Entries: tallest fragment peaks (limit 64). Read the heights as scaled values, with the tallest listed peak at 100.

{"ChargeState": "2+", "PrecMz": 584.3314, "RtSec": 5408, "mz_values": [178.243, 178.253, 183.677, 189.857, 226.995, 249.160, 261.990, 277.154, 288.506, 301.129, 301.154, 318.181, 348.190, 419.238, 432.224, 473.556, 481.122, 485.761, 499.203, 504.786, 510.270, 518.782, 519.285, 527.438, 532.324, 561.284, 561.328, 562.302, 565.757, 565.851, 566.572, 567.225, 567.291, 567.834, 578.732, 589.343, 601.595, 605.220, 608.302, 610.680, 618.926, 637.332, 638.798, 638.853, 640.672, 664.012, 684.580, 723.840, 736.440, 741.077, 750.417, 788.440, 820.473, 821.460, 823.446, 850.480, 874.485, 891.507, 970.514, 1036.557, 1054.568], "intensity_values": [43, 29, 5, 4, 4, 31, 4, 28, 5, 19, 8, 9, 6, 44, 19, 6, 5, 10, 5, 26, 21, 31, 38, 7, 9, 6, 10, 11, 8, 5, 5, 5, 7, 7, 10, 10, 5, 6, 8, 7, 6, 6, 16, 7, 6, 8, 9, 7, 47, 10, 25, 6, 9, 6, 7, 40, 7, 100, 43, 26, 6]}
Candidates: {"IYAKLFNWI": 0.99}
PTMs: none; Elemental formula: C60H86N12O12; Error: -0.5 ppm; Intensity explained: 48%; Bonds covered: 6 of 8; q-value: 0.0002; From protein: Unconventional myosin-Va (MYO5A, Q9Y4I1); Protein positions: 407-415; Organism: Homo sapiens; Measured neutral mass: 1166.648 Da; Order not fixed by the main ion series: K4-F6
Ions assigned: 891.507 y7, 736.440 b6, 850.480 b7, 519.285 b8^2+ M+1, 249.160 a2, 518.782 b8^2+, 277.154 b2, 1036.557 b8, 510.270 b8-NH3^2+, 432.224 y3, 301.129 internal-NW, 820.473 y6, 318.181 y2, 874.485 y7-NH3, 1054.568 y8, 348.190 b3, 561.284 y4-H2O

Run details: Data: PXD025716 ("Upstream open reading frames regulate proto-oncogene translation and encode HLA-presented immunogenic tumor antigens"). Sample source (organism): Homo sapiens. Experimental condition: material: CD34-enriched hematopoietic progenitor cells from mobilized blood; clinical group: benign (no hematological malignancy); extract: HLA class I peptides (W6/32 immunoaffinity); method: nano-LC-MS/MS, Orbitrap Fusion Lumos, CID, positive. The workflow contained no protease digestion step. Peptide fragmentation: CID.